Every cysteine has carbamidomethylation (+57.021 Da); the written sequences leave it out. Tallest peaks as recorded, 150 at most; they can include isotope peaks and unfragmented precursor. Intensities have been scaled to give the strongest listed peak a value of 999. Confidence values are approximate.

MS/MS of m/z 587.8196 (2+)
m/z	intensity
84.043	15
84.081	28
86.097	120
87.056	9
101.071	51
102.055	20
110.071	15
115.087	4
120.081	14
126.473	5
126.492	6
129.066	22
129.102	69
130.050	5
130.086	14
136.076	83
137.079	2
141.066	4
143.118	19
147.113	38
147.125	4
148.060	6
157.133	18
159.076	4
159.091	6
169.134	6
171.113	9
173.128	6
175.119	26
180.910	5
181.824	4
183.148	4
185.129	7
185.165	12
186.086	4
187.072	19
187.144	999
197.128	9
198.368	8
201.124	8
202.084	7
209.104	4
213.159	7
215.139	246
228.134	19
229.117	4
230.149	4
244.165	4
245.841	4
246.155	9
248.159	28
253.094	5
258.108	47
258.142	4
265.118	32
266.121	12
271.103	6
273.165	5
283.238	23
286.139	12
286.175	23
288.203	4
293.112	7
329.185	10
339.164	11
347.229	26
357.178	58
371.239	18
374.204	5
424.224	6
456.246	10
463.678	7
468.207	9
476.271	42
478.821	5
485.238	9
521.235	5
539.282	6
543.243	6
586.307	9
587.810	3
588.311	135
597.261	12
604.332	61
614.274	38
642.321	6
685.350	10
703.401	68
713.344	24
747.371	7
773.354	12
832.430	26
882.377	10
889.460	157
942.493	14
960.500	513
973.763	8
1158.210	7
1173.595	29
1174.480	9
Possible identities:
1. TIAGEVQEVTK (0.99)
Mods: none; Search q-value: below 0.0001; Protein match: Letm1 RBD domain-containing protein (SMACR_02935, A0A8S8ZUX0); Protein positions: 101-111; Organism: Sordaria macrospora; Precursor neutral mass: 1173.625 Da; Residues whose order the peaks leave open: T1-I2
Ion assignments:
147.113: y1
248.159: y2
347.229: y3
476.271: y4
604.332: y5
703.401: y6
832.430: y7
889.460: y8
960.500: y9
215.139: b2
286.175: b3
129.102: y1-H2O
130.086: y1-NH3
230.149: y2-H2O
942.493: y9-H2O
197.128: b2-H2O
187.144: a2
129.066: internal AG
157.133: internal IA-CO
159.076: internal GE-CO
173.128: internal VT-CO
185.129: internal IA
187.072: internal GE
201.124: internal VT
228.134: internal VQ
229.117: internal EV
258.108: internal QE
286.139: internal GEV
339.164: internal EVQ-H2O
357.178: internal EVQ
456.246: internal VQEV
84.081: Imm-K-NH3
86.097: Imm-L/I
101.071: Imm-Q
102.055: Imm-E

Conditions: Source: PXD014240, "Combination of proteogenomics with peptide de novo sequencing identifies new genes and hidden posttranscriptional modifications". This one is from Sordaria macrospora. Sample details: strain: R19027 (wild type); genotype: wild type; genome: PRJNA391581; material: mycelium; time: 7 days; medium: BMM liquid medium; method: trypsin digestion, pH 8. The digesting enzyme was trypsin.